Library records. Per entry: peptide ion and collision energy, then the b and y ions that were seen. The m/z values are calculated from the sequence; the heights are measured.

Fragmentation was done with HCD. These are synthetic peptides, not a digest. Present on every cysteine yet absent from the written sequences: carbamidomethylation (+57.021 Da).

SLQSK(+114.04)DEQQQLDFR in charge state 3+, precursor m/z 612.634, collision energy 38
175.119	38	y1
201.123	23	b2
322.187	100	y2
437.214	35	y3
550.298	34	y4
678.357	35	y5
806.416	25	y6
934.474	14	y7
1063.517	14	y8
1178.544	24	y9

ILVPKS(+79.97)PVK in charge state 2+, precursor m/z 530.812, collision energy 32
147.113	10	y1
227.175	100	b2
246.181	1	y2
326.244	5	b3
343.234	13	y3
368.194	23	y6++
417.728	11	y7++
474.270	2	y8++
510.232	5	y4
735.380	76	y6
834.448	22	y7
947.533	6	y8

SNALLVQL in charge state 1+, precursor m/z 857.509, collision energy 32
202.082	20	b2
260.160	15	y2
273.119	100	b3
359.229	6	y3
386.203	87	b4
499.287	47	b5
598.356	14	b6
726.414	2	b7

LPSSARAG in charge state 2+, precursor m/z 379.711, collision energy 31
211.144	6	b2
303.178	1	y3
323.169	100	y7++
374.215	4	y4
461.247	22	y5
548.279	72	y6
645.331	36	y7

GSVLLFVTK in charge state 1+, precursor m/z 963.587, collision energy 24
244.129	4	b3
248.160	8	y2
347.229	33	y3
357.213	19	b4
470.297	41	b5
494.297	67	y4
607.381	29	y5
617.366	84	b6
716.434	100	b7
720.465	19	y6
817.482	51	b8

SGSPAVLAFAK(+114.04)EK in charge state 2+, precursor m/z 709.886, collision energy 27
145.061	3	b2
147.113	3	y1
232.093	7	b3
276.155	4	y2
329.146	2	b4
400.183	21	b5
499.251	26	b6
510.298	1	y8++
518.293	12	y3
589.330	21	y4
594.343	100	y10++
612.335	12	b7
637.859	10	y11++
666.370	1	y12++
683.372	8	b8
736.399	42	y5
807.436	71	y6
830.441	3	b9
901.478	2	b10
920.520	85	y7
1019.588	32	y8
1090.625	13	y9
1187.678	14	y10
1272.658	1	b12

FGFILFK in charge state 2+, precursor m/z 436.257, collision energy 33
147.113	41	y1
205.097	44	b2
294.181	90	y2
352.166	20	b3
407.265	57	y3
465.250	9	b4
520.349	29	y4
578.334	6	b5
667.418	30	y5
724.439	100	y6

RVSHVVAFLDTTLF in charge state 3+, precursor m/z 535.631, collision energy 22
166.086	100	y1
279.170	42	y2
339.706	6	b6++
375.224	3	b7++
448.759	13	b8++
505.301	19	b9++
562.814	45	b10++
579.336	6	b5
613.338	52	b11++
663.862	87	b12++
678.405	6	b6
720.404	13	b13++
749.442	6	b7
896.510	6	b8

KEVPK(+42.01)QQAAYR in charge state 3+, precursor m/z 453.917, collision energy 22
175.119	2	y1
258.145	2	b2
304.661	3	y5++
312.689	24	b5++
338.182	10	y2
357.213	75	b3
368.690	7	y6++
376.719	14	b6++
409.219	39	y3
440.748	16	b7++
453.743	36	y7++
476.267	14	b8++
480.257	56	y4
502.270	100	y8++
551.804	3	y9++
608.315	44	y5
616.325	3	y10++
624.372	25	b5
736.374	15	y6
752.430	14	b6
880.489	2	b7

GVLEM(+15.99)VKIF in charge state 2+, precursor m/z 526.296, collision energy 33
157.097	71	b2
166.086	100	y1
270.181	37	b3
279.170	43	y2
407.265	56	y3
448.252	27	y7++
506.334	28	y4
546.259	22	b5
645.328	54	b6
653.369	64	y5
773.423	25	b7
782.412	84	y6
886.507	26	b8
895.496	57	y7

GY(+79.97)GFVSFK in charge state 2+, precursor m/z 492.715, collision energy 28
147.113	28	y1
294.181	25	y2
301.058	46	b2
358.080	34	b3
381.213	77	y3
464.204	2	y7++
480.282	34	y4
505.148	19	b4
604.217	6	b5
627.350	15	y5
684.372	100	y6
691.249	2	b6
927.401	3	y7

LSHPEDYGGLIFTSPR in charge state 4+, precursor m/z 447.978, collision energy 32
175.119	12	y1
201.123	100	b2
272.172	15	y2
304.164	3	y5++
338.182	32	b3
340.156	9	b6++
359.204	15	y3
450.198	3	b8++
460.251	26	y4
478.709	6	b9++
564.278	6	b5
607.320	35	y5
679.305	41	b6
842.368	3	b7
899.389	3	b8
956.411	91	b9
1069.495	15	b10

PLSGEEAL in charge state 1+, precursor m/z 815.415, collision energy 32
132.102	9	y1
211.144	90	b2
298.176	88	b3
332.182	9	y3
355.198	33	b4
484.240	100	b5
605.278	11	y6
613.283	93	b6
684.320	88	b7